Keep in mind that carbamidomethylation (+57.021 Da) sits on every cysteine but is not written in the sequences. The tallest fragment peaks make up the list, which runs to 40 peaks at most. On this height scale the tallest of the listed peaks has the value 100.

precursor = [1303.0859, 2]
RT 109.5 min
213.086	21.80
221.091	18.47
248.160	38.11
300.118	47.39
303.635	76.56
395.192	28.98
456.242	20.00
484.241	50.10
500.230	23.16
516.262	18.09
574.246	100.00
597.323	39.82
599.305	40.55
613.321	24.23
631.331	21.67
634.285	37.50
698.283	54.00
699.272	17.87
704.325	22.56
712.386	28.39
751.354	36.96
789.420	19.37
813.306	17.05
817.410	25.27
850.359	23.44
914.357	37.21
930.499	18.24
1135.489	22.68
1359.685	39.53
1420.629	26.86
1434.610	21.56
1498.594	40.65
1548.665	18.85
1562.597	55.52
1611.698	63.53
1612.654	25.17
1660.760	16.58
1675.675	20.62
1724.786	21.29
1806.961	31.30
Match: YGLPDSLAILSEM(ox)GEVTDGMM(ox)DTK
Estimated probability: 0.45
Close rivals: YGLPDSLAILSEM(ox)GEVTDGM(ox)MDTK - 0.45
Too few site-determining ions to place the modification firmly.
Organism: Homo sapiens
What each peak is, assuming the first: {"221.09": "b2", "248.16": "y2", "300.12": "internal-PDS", "484.24": "internal-PDSLA", "597.32": "internal-PDSLAI", "634.29": "y6-CH4SO", "698.28": "y6", "813.31": "y7", "817.41": "b8", "850.36": "y8-CH4SO", "914.36": "y8", "930.50": "b9", "1135.49": "y11-CH4SO", "1498.59": "y14-CH4SO", "1562.60": "y14", "1675.68": "y15"}

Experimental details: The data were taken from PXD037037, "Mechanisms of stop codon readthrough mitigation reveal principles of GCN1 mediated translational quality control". Species in the dataset: Caenorhabditis elegans and Homo sapiens. The protein sample was treated with trypsin for digestion. Spectra were acquired by HCD fragmentation; the instrument was Q Exactive HF.